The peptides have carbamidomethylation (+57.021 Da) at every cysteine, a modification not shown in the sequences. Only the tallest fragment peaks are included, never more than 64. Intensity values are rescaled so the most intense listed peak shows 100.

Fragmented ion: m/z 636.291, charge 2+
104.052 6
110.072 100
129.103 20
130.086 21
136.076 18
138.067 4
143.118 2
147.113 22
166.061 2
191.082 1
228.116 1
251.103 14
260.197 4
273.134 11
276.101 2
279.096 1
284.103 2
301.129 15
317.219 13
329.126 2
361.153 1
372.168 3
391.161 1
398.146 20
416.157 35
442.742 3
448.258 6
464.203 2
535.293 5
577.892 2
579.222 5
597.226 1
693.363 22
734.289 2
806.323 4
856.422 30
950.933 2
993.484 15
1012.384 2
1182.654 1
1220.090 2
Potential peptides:
#1 DYHYGTSMGLK: 0.99
PTMs: none
Molecular formula: C56H82N14O18S
Theoretical neutral mass: 1270.5652 Da
Matched intensity: 91%
Measured neutral mass: 1270.567 Da
Order not shown by the fragments: D1-Y2, G5-T6
Peak labels:
104.052 6 M immonium
110.072 100 H immonium
129.103 20 y1-H2O
130.086 21 y1-NH3
136.076 18 Y immonium
138.067 4 ?
143.118 2 ?
147.113 22 y1
166.061 2 ?
191.082 1 ?
228.116 1 ?
251.103 14 a2
260.197 4 y2
273.134 11 internal YH-CO
276.101 2 internal SMG
279.096 1 b2
284.103 2 ?
301.129 15 internal YH
317.219 13 y3
329.126 2 ?
361.153 1 ?
372.168 3 ?
391.161 1 ?
398.146 20 b3-H2O
416.157 35 b3
442.742 3 ?
448.258 6 y4
464.203 2 ?
535.293 5 y5
577.892 2 ?
579.222 5 b4
597.226 1 ?
693.363 22 y7
734.289 2 ?
806.323 4 ?
856.422 30 y8
950.933 2 ?
993.484 15 y9
1012.384 2 b9
1182.654 1 ?
1220.090 2 ?

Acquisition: Conditions of this sample: material: cell pellet. Proteolytic enzyme: trypsin. Mass spectrometer: Q Exactive.